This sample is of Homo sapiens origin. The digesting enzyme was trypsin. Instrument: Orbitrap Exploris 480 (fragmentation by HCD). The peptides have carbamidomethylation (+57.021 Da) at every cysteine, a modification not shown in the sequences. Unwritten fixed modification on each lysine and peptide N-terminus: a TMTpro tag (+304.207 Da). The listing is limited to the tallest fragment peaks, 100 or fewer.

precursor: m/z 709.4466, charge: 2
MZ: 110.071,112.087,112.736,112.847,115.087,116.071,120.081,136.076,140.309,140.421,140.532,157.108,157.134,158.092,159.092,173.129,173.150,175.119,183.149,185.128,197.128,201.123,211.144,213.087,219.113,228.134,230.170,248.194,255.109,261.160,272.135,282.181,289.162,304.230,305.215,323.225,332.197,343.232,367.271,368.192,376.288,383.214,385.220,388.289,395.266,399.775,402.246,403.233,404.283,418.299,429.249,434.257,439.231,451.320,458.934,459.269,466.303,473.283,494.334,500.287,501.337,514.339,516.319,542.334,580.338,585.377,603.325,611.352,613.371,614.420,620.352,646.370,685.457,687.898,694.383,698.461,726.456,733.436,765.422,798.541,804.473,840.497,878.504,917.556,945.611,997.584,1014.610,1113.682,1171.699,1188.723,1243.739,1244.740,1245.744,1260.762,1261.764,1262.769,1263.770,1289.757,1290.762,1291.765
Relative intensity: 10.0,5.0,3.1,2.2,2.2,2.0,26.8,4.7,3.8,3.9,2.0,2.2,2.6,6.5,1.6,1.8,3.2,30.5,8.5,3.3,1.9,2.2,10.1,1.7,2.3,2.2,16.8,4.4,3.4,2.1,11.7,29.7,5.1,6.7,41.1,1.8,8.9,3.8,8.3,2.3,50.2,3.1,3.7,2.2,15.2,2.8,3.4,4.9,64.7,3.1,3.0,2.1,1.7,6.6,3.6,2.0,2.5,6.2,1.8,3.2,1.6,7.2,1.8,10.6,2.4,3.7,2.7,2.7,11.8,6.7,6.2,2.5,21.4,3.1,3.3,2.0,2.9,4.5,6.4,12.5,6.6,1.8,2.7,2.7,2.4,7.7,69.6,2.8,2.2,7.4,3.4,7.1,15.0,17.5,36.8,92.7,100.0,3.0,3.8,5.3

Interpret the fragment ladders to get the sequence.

With a charge of 2+, the precursor at m/z 709.4466 amounts to 1416.879 Da as a neutral molecule.

From the C-terminus, the y series, with water plus one proton (19.018) as its origin:
y1 175.119: +156.101 = R
y2 289.162: +114.043 = N
y3 402.246: +113.084 = L/I
y4 473.283: +71.037 = A
y5 620.352: +147.069 = F
y6 733.436: +113.084 = L/I
y7 804.473: +71.037 = A
y8 917.556: +113.083 = L/I
y9 1014.610: +97.054 = P
Last y -> MH+ (whole peptide): 403.28 = V with the terminal +304.21

b series from the N-terminal end, starting value H+ (1.007):
b1 404.283: +403.276 = V with the terminal +304.21
b2 501.337: +97.054 = P
b3 614.420: +113.083 = L/I
b4 685.457: +71.037 = A
b5 798.541: +113.084 = L/I
b6 945.611: +147.070 = F

Answer: the peptide is VPLALFALNR, with calculated mass 1416.878 Da. The steps do not tell L from I, so the letters chosen there are not shown by the ladders.

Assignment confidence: 0.99
What each peak is: 112.087 R-NH3 immonium, 120.081 F immonium, 157.108 y1-H2O, 158.092 y1-NH3, 175.119 y1, 272.135 y2-NH3, 282.181 int. PLA, 289.162 y2, 305.215 whole tag, 332.197 int. ALF, 376.288 a1, 385.220 y3-NH3, 395.266 int. PLAL, 402.246 y3, 403.233 int. ALFA, 404.283 b1, 473.283 y4, 501.337 b2, 542.334 int. PLALF, 603.325 y5-NH3, 613.371 int. PLALFA, 614.420 b3, 620.352 y5, 685.457 b4, 733.436 y6, 798.541 b5, 804.473 y7, 917.556 y8, 945.611 b6, 997.584 y9-NH3, 1014.610 y9
Looks chimeric with: FGANAILGVSLAVCK, charge 3, m/z 710.09; its peaks: 451.320 y1, 580.338 b3, 611.352 y2, 694.383 b4, 765.422 b5, 878.504 b6